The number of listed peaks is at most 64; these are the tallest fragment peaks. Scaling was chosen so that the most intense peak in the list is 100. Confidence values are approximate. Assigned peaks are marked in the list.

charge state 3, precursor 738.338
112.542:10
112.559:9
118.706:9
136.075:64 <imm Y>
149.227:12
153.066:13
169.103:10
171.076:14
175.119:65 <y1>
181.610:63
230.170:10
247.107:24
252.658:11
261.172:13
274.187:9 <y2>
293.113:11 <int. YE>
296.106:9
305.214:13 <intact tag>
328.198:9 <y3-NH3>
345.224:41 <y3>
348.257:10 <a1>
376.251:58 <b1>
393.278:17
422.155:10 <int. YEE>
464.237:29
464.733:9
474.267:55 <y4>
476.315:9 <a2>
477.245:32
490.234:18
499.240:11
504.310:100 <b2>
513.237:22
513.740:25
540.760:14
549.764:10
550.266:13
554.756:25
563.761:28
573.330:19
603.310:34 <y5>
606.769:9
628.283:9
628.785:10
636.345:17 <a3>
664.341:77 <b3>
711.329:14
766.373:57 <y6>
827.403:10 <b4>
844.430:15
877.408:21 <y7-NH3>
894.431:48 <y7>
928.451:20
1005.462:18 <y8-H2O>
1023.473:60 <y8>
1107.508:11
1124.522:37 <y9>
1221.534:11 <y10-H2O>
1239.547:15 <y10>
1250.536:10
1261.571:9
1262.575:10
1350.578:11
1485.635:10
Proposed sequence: (tmtpro)-AQC(cam)YM(ox)DTEQYEEAVR - strong
Modified residues: a TMTpro tag on the N-terminus, carbamidomethylation on C3 and oxidation on M5
Calculated monoisotopic mass: 2211.9737 Da
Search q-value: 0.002
Taxon: Homo sapiens
Stretches of unproven order: none

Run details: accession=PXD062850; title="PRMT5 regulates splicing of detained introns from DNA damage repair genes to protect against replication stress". The biological source of the sample is Homo sapiens. The study asks why Merkel cell carcinoma cells are sensitive to PRMT5 inhibition. Cells were treated with a PRMT5 inhibitor for 4, 8 or 12 days and profiled by multiplexed TMT proteomics, alongside CRISPR screening and transcriptome analysis of detained intron splicing. Protease: trypsin. Fragmentation was carried out by HCD, with Orbitrap Eclipse as the instrument.